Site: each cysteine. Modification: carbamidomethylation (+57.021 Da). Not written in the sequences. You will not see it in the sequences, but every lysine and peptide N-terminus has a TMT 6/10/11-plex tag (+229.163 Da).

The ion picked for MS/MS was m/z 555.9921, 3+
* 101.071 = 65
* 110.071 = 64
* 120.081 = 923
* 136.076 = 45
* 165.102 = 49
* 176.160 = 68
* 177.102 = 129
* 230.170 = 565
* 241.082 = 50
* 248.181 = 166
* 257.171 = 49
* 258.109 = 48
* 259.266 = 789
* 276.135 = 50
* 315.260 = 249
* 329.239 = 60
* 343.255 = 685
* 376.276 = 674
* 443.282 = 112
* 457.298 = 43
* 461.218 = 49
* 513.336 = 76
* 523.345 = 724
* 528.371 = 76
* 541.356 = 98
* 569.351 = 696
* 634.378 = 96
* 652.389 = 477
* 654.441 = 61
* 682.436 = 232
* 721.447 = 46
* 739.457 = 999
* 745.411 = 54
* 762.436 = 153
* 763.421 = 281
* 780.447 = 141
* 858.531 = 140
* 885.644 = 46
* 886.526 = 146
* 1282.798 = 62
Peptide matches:
* IPELGFQEFK 0.99
PTMs: only the fixed ones
Molecular formula: C74[13C]8H126N14[15N]2O20
Theoretical neutral mass: 1664.9543 Da
Precursor error: +0.1 ppm
Matched intensity: 79%
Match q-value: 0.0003
From protein: N-acetyldiaminopimelate deacetylase (ykuR, O34916)
Order taken from the database: P2-E3
Peak identities: b5 739.457 | imm(F) 120.081 | y2 523.345 | b3 569.351 | b1 343.255 | y1 376.276 | tag ion 230.170 | y3 652.389 | y4-NH3 763.421 | a1 315.260 | b4 682.436 | y4-H2O 762.436 | b6 886.526 | y4 780.447 | a6 858.531 | a3 541.356 | y3-H2O 634.378 | imm(Q) 101.071 | a4 654.441 | FQ internal 276.135 | QE internal 258.109 | b5-H2O 721.447

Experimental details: The biological material was derived from Bacillus subtilis PY79. Proteins were cut into peptides with trypsin. Note that the instrument was Orbitrap Fusion.